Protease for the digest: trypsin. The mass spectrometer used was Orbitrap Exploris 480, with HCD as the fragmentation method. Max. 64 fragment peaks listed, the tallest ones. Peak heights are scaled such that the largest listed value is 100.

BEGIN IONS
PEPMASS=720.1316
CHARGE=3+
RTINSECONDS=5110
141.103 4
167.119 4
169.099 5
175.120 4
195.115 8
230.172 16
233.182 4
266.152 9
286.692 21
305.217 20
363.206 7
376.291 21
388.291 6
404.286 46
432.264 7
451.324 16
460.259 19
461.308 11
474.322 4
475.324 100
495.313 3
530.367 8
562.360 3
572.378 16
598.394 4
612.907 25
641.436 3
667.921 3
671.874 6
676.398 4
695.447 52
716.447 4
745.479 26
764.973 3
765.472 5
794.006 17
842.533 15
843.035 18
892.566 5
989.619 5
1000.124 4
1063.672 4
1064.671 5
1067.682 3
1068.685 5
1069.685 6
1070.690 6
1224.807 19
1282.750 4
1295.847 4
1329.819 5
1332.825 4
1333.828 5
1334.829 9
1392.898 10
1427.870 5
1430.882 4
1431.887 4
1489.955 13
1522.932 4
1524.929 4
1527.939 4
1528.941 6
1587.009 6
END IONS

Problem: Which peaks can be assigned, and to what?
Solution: y1 451.324, y2 598.394, y3 695.447, y5 1224.807, y5++ 612.907, y6 1295.847, y7 1392.898, y8 1489.955, y8++ 745.479, y9 1587.009, y9++ 794.006, y10++ 842.533, b1 404.286, b2 475.324, b3 572.378, a1 376.291, internal-AP-CO 141.103, internal-PP-CO 167.119, internal-AP 169.099, internal-PP 195.115, internal-APP 266.152, internal-APPP 363.206, internal-PPPPA 460.259, internal-PK(+304.21) 530.367, internal-PPPAPK(+304.21) 892.566, tag ion 305.217, y10++ M+1 843.035

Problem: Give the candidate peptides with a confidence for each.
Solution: (+304.21)-VAPPPPAPK(+304.21)PFK(+304.21) 0.99

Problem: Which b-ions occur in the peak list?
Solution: b1, b2 and b3.

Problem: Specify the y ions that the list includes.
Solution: y1, y2, y3, y5, y6, y7, y8, y9 and y10.

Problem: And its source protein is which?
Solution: Arf-GAP with GTPase, ANK repeat and PH domain-containing protein 2 (Agap2, Q3UHD9), residues 180 to 191.